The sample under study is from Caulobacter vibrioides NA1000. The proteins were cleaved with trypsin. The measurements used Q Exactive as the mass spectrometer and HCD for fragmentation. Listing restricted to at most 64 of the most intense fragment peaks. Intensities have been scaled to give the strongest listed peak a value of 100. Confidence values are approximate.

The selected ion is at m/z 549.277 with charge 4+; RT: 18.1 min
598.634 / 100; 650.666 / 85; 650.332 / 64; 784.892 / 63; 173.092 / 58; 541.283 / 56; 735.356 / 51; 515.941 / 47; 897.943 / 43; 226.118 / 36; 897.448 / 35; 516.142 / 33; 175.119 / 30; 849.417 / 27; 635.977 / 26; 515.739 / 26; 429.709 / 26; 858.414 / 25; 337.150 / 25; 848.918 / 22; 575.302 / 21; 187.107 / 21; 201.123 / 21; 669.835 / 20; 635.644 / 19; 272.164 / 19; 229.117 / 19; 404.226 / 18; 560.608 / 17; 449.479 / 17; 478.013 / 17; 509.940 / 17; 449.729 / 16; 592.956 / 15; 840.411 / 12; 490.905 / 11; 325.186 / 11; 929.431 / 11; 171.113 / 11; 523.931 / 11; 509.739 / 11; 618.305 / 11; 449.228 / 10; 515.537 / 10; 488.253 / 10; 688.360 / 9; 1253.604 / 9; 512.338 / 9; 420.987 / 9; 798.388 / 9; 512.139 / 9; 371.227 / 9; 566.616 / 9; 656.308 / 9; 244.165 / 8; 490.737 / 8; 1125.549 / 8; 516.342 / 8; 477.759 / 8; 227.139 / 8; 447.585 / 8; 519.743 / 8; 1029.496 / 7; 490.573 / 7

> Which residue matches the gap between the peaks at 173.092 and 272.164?
Taking the difference yields 99.072, in agreement with valine (V), residue mass 99.068.

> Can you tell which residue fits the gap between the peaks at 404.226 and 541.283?
Delta = 137.057; match: histidine (H) (residue mass 137.059).

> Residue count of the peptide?
It has 21 residues.

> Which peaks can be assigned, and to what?
m/z 175.119: y1
m/z 404.226: y4
m/z 541.283: y5
m/z 656.308: y6
m/z 798.388: y8
m/z 929.431: y9
m/z 1125.549: y11
m/z 669.835: y13^2+
m/z 735.356: y14^2+
m/z 490.573: y14^3+
m/z 784.892: y15^2+
m/z 848.918: y16^2+
m/z 897.448: y17^2+
m/z 598.634: y17^3+
m/z 173.092: b2
m/z 272.164: b3
m/z 840.411: y16-NH3^2+
m/z 244.165: a3
m/z 325.186: int. PQV
m/z 490.905: y14^3+ isotope
m/z 849.417: y16^2+ isotope
m/z 897.943: y17^2+ isotope

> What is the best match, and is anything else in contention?
TAVEPQVMGRPVMAADHGATR
Posterior probability: 99%
Alternatives: none in contention

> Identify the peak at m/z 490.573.
mz=490.573; ion=y14^3+; description=the last 14 residues (MGRPVMAADHGATR), charge 3+

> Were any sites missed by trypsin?
Count: 0.

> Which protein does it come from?
Glycosyltransferase (CCNA_01104, A0A0H3C8N1), residues 297 to 317.